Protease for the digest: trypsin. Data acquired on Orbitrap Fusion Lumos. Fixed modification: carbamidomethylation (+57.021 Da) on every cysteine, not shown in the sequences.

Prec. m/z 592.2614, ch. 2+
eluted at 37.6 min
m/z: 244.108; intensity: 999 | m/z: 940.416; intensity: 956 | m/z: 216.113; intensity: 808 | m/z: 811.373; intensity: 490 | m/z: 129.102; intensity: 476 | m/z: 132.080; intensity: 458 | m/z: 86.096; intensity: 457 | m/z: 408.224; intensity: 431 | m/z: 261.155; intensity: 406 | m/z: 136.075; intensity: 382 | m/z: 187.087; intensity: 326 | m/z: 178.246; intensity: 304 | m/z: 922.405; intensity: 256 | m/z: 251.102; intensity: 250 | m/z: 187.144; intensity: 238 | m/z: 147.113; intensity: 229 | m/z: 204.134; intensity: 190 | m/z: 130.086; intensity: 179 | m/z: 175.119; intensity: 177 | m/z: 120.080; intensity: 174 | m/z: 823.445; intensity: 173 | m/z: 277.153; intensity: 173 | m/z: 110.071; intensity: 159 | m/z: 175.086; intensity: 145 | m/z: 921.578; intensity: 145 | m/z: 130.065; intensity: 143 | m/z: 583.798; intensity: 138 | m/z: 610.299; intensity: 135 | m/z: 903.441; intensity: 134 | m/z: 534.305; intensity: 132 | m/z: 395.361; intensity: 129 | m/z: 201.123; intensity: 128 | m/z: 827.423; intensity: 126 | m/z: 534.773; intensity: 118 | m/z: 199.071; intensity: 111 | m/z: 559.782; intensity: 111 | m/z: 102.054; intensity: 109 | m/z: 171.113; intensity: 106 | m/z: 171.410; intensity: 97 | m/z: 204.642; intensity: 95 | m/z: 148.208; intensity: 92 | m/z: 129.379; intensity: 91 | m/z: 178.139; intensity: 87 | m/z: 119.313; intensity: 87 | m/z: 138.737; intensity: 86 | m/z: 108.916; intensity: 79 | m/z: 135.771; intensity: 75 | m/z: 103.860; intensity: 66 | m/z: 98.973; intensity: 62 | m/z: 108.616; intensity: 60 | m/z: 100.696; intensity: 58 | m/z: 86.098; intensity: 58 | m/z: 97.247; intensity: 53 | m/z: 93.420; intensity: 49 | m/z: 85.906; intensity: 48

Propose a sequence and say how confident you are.
GWESNW(ox)FGGK
Estimated confidence: probable

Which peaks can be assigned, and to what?
102.054 -> imm. E; 120.080 -> imm. F; 129.102 -> y1-H2O; 130.086 -> y1-NH3; 147.113 -> y1; 204.134 -> y2; 216.113 -> a2; 244.108 -> b2; 261.155 -> y3; 408.224 -> y4; 610.299 -> y5; 811.373 -> y7; 922.405 -> y8-H2O; 940.416 -> y8